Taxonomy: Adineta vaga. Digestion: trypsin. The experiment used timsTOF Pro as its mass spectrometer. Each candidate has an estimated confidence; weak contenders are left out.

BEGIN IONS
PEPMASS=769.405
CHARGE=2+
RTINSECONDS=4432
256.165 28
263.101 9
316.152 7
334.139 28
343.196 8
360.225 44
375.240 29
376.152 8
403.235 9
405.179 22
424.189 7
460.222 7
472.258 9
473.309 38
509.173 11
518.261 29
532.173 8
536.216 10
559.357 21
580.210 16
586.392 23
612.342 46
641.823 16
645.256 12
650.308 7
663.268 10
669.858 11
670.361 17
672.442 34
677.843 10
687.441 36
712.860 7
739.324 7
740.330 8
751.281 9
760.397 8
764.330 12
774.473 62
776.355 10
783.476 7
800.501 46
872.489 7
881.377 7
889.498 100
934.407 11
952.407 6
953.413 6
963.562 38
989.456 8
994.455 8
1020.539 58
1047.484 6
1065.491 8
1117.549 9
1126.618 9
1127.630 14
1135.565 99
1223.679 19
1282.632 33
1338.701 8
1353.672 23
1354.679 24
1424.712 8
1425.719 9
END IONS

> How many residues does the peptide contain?
It has 14 residues.

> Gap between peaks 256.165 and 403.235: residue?
The observed gap, 147.070, agrees with the residue mass of phenylalanine (F), 147.068.

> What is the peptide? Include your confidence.
IAAFDMDSTLINVK
How sure: secure, 99%
Alternative assignments: none in contention

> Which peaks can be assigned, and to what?
b3 256.165
internal FD 263.101
internal AFD 334.139
y3-NH3 343.196
y3 360.225
a4 375.240
b4 403.235
internal AAFD 405.179
y4 473.309
internal FDMD 509.173
b5 518.261
y5 586.392
y11^2 641.823
y6 687.441
y13^2 712.860
parent-H2O^2 760.397
b7 764.330
y7 774.473
y8 889.498
b9-H2O 934.407
b9 952.407
b9 iso1 953.413
y9 1020.539
b10-H2O 1047.484
b10 1065.491
y10-H2O 1117.549
y10 1135.565
y11 1282.632
y12 1353.672
y12 iso1 1354.679
y13 1424.712
y13 iso1 1425.719
Further peaks fit a co-eluting peptide: SLDPYYQLTLAVR, charge 2, m/z 769.92; its peaks: b3 316.152, y5 559.357, y6 672.442, y7 800.501, y8 963.562, y10 1223.679, y11 1338.701